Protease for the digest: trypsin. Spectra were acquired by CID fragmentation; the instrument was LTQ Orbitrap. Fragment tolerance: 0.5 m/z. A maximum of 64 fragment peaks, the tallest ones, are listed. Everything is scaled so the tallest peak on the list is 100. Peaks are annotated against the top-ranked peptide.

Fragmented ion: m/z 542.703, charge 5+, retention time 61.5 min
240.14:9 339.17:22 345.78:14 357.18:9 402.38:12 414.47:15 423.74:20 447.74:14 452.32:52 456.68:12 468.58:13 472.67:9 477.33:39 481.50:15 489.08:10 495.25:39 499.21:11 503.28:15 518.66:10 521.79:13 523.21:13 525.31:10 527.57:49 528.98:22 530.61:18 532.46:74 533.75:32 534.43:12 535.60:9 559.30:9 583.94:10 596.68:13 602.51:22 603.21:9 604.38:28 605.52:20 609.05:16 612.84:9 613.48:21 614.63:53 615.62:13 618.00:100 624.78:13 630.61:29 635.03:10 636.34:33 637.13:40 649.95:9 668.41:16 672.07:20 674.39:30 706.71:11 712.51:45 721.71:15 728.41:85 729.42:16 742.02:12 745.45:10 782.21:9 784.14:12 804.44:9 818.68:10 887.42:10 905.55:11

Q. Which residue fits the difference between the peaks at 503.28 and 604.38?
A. Here the gap is 101.10, a match for threonine (T) with its residue mass of 101.05.

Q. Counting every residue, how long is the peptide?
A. Its length is 26 residues.

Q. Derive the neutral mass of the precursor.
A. 2708.479 Da [(m/z − 1.00728) × 5].

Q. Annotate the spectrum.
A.
503.28 → y5
604.38 → y6
804.44 → y8
905.55 → y9
614.63 → y12++
672.07 → y13++
721.71 → y14++
818.68 → y16++
477.33 → b4
345.78 → b6++
402.38 → b7++
635.03 → b12++
742.02 → b14++
495.25 → b14+++
559.30 → b5-NH3
481.50 → b9++ or y14+++
636.34 → b18+++ or y19+++
712.51 → y21+++ or y14-H2O++

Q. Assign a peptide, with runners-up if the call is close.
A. NKPHVNIGTIGHVDHGKTSLTAAITK, probability 0.99

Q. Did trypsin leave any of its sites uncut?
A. 1, located after K17.

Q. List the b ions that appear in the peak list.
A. b4, b6, b7, b12 and b14.

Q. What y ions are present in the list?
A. y5, y6, y8, y9, y12, y13, y14 and y16.

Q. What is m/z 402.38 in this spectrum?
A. m/z 402.38 is due to b7++, that is, the first 7 residues (NKPHVNI), charge 2+.